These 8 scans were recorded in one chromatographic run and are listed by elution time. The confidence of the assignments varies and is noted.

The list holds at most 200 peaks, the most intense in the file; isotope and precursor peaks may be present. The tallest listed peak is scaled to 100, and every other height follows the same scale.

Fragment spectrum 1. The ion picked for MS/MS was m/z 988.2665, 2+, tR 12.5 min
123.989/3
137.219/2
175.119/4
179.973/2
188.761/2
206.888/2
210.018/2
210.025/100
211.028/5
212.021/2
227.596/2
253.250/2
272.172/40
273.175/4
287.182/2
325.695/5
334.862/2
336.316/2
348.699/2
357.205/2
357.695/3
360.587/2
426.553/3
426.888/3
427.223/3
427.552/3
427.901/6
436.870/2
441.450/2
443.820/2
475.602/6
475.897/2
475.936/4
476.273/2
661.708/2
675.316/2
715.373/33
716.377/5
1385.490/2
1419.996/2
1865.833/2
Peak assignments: -
Best match: not identified

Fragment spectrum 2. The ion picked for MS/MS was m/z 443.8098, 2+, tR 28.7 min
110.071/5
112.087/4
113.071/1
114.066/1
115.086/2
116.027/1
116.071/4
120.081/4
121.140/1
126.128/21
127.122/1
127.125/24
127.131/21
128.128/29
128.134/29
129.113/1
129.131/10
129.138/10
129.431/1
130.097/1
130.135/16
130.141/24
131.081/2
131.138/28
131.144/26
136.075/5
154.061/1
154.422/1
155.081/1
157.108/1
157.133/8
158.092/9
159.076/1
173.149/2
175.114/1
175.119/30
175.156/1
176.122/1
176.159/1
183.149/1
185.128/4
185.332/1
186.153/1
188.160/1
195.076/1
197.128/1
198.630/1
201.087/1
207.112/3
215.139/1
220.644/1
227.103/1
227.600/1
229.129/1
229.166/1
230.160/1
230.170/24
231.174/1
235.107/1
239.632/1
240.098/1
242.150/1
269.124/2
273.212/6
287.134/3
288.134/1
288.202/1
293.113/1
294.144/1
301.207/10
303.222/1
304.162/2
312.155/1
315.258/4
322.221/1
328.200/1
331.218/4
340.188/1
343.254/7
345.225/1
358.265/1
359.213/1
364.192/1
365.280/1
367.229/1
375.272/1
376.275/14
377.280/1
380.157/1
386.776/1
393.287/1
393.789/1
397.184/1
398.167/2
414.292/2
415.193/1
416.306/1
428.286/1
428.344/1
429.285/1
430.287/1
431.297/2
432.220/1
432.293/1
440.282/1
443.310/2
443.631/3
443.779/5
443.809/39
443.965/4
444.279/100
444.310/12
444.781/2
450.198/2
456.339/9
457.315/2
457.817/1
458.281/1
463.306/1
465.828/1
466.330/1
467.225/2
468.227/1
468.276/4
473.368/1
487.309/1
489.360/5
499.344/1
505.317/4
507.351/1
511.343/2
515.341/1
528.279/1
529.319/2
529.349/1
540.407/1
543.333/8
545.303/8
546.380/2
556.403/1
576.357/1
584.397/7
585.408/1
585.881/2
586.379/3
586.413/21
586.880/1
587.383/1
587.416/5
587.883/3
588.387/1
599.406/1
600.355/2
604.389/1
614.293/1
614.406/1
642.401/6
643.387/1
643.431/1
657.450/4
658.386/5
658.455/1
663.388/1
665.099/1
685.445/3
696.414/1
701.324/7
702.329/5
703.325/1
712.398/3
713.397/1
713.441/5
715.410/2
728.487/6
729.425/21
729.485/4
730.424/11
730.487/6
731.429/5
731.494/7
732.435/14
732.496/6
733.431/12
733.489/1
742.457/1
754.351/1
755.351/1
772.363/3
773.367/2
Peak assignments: -
Best match: unassigned

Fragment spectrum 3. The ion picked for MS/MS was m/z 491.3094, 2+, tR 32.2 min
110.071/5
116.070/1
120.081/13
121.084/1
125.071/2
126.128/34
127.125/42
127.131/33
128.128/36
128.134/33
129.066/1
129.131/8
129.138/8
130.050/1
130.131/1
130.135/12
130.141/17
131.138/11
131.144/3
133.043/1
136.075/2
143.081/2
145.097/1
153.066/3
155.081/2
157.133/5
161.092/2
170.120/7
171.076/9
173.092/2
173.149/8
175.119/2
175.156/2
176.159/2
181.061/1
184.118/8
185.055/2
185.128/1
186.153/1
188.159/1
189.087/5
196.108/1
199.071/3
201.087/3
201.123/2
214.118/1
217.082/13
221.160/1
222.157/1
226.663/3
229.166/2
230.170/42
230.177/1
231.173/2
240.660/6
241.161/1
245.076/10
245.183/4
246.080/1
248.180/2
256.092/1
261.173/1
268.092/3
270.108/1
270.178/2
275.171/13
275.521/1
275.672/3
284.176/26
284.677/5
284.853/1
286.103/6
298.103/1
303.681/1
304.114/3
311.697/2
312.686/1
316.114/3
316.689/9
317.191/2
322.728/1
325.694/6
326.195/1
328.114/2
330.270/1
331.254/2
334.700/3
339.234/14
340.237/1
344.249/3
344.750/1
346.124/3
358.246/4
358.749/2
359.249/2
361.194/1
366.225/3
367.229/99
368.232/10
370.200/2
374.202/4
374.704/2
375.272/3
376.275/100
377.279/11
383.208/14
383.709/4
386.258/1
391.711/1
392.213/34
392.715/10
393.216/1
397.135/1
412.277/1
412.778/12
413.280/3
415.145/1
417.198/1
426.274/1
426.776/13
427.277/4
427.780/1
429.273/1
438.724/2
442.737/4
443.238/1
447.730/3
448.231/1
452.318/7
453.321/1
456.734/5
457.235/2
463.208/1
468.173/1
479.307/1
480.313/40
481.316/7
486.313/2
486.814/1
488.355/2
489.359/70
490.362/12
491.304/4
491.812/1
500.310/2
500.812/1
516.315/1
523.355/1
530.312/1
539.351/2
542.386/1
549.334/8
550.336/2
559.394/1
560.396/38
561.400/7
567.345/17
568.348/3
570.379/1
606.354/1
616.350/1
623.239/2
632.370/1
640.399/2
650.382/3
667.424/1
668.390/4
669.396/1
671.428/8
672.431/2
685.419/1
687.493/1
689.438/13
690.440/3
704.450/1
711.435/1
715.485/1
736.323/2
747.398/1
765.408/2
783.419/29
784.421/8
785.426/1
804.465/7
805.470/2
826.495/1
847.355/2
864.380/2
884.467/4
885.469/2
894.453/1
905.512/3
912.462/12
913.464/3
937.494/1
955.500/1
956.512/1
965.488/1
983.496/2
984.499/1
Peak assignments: -
Best match: none found
Seems to contain ions of: (+229.16)-HISTDEALK(+229.16) (3+, m/z 491.29): y1 = 376.275, b2 = 480.313, y2 = 489.359, y3 = 560.396, b3 = 567.345, b4 = 668.390, y4 = 689.438, b5 = 783.419, y5 = 804.465, y6 = 905.512, b6 = 912.462, b7 = 983.496

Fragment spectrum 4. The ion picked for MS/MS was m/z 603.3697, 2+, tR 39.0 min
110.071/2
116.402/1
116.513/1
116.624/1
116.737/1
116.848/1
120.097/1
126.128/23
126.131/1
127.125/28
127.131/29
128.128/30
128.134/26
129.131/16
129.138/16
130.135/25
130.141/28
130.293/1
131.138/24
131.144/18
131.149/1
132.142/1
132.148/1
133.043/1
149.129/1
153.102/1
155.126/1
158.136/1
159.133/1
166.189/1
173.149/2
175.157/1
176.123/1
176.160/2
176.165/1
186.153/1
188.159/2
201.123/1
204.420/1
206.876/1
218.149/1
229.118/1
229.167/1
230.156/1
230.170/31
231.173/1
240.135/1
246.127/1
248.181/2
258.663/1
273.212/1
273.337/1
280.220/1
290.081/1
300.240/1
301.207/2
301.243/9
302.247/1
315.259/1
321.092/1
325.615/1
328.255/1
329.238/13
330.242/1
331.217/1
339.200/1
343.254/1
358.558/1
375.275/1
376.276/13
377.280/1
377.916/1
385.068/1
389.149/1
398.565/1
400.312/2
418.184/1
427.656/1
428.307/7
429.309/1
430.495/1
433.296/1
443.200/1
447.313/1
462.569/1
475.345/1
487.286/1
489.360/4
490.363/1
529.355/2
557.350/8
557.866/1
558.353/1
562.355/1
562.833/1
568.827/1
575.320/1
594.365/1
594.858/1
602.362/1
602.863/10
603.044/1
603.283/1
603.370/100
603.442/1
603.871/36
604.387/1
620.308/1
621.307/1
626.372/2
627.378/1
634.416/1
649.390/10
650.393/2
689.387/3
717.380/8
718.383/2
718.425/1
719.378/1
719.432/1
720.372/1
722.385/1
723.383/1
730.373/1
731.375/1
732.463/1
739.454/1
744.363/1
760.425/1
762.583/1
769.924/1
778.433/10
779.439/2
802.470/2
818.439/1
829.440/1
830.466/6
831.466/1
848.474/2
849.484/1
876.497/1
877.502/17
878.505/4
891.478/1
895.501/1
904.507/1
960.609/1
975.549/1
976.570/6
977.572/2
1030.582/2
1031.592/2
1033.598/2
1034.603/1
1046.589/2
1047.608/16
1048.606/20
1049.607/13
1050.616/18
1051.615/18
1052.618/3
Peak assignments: -
Best match: unidentified

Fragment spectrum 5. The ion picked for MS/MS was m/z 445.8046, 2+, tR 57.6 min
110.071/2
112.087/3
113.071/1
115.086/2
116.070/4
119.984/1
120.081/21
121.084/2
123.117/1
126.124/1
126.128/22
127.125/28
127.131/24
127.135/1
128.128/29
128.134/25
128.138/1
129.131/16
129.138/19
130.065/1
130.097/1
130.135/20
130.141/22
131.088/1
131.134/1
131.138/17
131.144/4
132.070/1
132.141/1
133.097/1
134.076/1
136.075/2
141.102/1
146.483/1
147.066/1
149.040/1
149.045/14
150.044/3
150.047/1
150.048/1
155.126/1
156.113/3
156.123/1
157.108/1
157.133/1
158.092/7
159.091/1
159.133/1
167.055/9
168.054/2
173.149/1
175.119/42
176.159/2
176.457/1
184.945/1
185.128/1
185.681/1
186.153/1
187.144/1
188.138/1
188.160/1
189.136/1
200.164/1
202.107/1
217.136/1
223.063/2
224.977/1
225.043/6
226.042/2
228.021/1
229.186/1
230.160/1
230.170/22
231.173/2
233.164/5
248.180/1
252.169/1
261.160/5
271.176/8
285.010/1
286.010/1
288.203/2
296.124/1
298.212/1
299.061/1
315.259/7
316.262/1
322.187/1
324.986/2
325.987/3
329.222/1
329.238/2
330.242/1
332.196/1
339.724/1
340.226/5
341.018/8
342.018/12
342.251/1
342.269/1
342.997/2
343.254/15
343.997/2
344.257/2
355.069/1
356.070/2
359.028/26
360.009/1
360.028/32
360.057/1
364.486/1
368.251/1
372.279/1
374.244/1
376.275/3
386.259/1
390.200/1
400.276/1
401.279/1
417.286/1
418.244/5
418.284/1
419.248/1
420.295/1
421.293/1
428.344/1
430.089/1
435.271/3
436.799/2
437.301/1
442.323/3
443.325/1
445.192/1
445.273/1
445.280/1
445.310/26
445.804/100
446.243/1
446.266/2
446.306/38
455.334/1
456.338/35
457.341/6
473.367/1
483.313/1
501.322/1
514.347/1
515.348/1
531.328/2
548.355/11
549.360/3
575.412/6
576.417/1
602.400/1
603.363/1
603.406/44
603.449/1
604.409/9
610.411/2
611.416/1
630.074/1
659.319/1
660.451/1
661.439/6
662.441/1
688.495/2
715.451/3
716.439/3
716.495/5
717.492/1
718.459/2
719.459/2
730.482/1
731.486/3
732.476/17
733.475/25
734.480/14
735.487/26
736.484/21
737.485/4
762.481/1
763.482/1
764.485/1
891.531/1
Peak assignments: -
Best match: none found

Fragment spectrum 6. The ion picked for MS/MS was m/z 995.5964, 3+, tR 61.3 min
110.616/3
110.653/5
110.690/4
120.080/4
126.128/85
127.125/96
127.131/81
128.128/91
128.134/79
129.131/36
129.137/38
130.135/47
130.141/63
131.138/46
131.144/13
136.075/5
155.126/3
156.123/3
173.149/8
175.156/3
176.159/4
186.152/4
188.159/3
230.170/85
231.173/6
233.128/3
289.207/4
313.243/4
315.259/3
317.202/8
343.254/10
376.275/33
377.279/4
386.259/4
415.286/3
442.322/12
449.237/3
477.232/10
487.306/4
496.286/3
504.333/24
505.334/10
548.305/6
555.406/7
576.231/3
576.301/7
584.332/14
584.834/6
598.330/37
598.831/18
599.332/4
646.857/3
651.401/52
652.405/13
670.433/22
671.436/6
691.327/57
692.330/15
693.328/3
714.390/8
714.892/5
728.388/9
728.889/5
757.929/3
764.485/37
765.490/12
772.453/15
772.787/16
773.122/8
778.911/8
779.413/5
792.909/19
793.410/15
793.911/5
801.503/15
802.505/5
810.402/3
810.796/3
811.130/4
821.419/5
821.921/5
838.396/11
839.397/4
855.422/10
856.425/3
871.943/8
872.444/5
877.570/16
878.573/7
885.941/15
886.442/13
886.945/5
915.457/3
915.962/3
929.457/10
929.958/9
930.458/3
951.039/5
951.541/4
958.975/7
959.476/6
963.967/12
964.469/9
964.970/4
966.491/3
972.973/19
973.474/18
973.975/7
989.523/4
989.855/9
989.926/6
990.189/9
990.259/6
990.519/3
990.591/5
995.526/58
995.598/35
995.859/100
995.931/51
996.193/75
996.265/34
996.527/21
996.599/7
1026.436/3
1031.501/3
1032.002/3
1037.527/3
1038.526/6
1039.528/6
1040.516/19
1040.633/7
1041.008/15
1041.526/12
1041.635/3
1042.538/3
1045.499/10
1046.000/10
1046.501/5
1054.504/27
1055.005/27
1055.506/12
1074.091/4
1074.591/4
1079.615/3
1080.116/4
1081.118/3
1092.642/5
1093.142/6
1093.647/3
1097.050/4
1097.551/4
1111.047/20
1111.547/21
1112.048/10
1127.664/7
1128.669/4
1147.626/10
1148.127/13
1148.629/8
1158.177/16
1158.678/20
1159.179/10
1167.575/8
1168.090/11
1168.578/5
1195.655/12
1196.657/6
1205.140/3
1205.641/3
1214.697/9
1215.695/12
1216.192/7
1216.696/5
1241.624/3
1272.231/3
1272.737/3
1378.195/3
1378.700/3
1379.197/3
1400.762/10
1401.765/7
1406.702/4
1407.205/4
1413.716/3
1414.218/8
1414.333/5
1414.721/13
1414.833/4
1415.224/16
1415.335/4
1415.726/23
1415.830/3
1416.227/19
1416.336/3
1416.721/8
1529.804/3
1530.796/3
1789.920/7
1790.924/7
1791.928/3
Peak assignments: y1 = 376.275, y2 = 504.333, y3 = 651.401, y4 = 764.485, b1 = 343.254, y2-NH3 = 487.306, a1 = 315.259, precursor-NH3(3+) = 989.926, precursor(3+) = 995.598, F immonium = 120.080, Y immonium = 136.075, whole tag = 230.170, tag reporter = 126.128, tag reporter = 127.125, tag reporter = 127.131, tag reporter = 128.128, tag reporter = 128.134, tag reporter = 129.131, tag reporter = 129.137, tag reporter = 130.135, tag reporter = 130.141, tag reporter = 131.138, tag reporter = 131.144, whole tag M+1 = 231.173, y1 M+1 = 377.279, y2 M+1 = 505.334, y3 M+1 = 652.405, y4 M+1 = 765.490, precursor-NH3(3+) M+1 = 990.259, precursor-NH3(3+) M+2 = 990.591, precursor(3+) M+1 = 995.931, precursor(3+) M+2 = 996.265, precursor(3+) M+3 = 996.599
Best match: (+229.16)-LK(+229.16)EIYSDLK(+229.16)DNLTIFQK(+229.16) (confidence 85%) or anything else (confidence 15%)
Protein: UDP-glucose:glycoprotein glucosyltransferase 1 (Uggt2, E9Q4X2); Order not fixed by the main ion series: K2-T13

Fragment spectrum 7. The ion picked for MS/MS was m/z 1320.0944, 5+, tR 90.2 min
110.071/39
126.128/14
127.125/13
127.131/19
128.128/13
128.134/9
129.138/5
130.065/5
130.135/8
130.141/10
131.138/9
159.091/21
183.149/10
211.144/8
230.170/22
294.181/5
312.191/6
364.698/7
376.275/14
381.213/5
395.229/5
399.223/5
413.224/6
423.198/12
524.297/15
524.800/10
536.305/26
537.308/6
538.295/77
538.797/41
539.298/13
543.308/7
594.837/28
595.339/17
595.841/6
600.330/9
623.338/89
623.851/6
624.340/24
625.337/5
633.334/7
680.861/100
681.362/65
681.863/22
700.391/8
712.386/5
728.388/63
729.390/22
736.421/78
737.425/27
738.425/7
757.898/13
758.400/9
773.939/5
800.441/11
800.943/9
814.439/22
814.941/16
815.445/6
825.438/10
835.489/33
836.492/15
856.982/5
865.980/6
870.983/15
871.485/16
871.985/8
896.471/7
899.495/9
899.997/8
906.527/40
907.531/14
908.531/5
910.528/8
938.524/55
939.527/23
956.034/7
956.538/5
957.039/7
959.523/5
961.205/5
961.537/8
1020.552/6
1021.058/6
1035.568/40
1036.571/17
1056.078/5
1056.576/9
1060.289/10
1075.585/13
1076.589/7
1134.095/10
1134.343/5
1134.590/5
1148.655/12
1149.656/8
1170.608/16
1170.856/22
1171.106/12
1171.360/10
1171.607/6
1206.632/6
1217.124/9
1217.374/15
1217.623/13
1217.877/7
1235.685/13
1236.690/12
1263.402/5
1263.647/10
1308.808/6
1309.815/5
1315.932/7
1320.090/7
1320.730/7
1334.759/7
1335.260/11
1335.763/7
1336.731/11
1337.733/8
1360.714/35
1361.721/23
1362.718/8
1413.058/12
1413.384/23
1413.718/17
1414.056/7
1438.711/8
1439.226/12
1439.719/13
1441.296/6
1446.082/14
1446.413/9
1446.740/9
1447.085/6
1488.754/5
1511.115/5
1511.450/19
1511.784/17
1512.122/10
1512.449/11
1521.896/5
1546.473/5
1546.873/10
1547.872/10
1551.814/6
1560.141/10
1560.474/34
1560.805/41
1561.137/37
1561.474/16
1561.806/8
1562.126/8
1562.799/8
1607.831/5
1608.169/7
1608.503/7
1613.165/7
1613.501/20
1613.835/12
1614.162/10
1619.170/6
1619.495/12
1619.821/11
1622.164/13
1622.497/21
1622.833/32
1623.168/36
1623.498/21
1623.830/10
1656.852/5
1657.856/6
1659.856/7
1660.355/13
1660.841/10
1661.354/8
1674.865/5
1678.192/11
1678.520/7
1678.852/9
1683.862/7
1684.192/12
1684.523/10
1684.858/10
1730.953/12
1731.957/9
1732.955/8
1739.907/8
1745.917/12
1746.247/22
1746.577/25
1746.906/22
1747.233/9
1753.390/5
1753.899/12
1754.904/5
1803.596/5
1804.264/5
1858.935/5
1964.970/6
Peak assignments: -
Best match: none found

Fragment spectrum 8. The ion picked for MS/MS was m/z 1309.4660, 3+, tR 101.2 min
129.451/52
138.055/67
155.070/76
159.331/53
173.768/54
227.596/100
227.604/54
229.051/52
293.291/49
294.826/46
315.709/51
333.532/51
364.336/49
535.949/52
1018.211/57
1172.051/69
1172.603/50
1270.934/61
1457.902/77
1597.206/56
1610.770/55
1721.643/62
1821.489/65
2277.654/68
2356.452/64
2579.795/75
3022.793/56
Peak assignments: -
Best match: not identified

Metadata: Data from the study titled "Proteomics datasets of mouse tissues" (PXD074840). organism=Mus musculus. Tissue-resolved proteome and N-glycoproteome atlas of adult male and female C57BL/6N mice across many tissues. Each tissue was analysed as a TMT 11-plex set of five males and five females plus a pooled reference. Recorded for this sample: strain: C57BL/6N; sex: male and female mixed in TMT set. The sample was digested using trypsin. Fragmentation: HCD; instrument: Orbitrap Exploris 240.